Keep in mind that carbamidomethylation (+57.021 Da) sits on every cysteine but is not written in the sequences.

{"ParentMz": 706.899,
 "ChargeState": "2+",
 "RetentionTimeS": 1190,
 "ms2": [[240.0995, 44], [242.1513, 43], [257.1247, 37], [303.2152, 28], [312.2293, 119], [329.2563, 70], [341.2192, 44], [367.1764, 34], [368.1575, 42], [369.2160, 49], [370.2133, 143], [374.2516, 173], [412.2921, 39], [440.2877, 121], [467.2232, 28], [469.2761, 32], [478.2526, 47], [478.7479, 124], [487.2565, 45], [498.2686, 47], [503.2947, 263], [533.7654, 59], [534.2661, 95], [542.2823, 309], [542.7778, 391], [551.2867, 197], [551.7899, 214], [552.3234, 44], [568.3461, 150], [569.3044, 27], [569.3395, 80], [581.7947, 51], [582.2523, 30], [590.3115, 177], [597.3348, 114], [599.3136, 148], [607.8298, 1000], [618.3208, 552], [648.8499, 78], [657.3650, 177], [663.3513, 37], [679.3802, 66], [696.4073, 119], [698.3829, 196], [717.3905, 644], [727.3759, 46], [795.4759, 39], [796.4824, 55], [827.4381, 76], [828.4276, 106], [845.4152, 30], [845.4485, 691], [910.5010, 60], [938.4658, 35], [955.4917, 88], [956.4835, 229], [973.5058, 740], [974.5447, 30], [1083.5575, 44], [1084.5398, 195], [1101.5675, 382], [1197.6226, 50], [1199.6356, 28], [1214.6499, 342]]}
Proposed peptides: none found

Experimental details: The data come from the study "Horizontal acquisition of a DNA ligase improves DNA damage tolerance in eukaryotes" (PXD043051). The sample under study is from Adineta vaga. Conditions of this sample: material: whole animal soluble protein extract. For digestion, trypsin was used. The instrument was timsTOF Pro.